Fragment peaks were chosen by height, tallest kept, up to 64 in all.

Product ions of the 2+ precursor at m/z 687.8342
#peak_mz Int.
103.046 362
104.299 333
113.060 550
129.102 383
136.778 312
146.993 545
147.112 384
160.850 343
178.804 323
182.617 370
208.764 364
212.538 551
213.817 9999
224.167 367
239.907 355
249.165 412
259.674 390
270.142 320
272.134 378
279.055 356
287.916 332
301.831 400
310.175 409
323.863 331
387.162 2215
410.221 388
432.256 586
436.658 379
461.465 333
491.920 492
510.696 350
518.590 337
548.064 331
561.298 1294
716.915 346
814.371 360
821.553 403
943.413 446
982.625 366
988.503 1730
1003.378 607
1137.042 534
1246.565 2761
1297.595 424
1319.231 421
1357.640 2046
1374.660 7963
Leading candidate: RDDLANEEREK
Posterior probability: 0.99
Modifications: none | Monoisotopic mass: 1373.6535 Da | Precursor error: +0.2 ppm | Explained intensity: 36% | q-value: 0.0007 | Protein's organism: Synechocystis sp. | Neutral mass: 1373.654 Da | Order not fixed by the main ion series: R1-D2, L4-E7, R9-E10
Ion assignments:
- y1, 147.112
- y3, 432.256
- y4, 561.298
- y8, 988.503
- b2, 272.134
- b3, 387.162
- b7, 814.371
- b8, 943.413
- y1-H2O, 129.102
- precursor, 1374.660

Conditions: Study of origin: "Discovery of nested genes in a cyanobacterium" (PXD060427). Source species: Synechocystis sp. PCC 6803. The study combined ribosome profiling and deep proteomics to identify nested genes in the cyanobacterium Synechocystis sp. PCC 6803. FLAG-tagged proteins, including nested-gene products and their host-gene products, with sfGFP-FLAG as control, were expressed from a rhamnose-inducible plasmid and subjected to anti-FLAG co-immunoprecipitation in triplicate. Proteins were cut into peptides with trypsin. For these measurements the instrument was Q Exactive HF. Peaks come from MaxQuant's processed lists, in which most multiply charged fragments are given as 1+.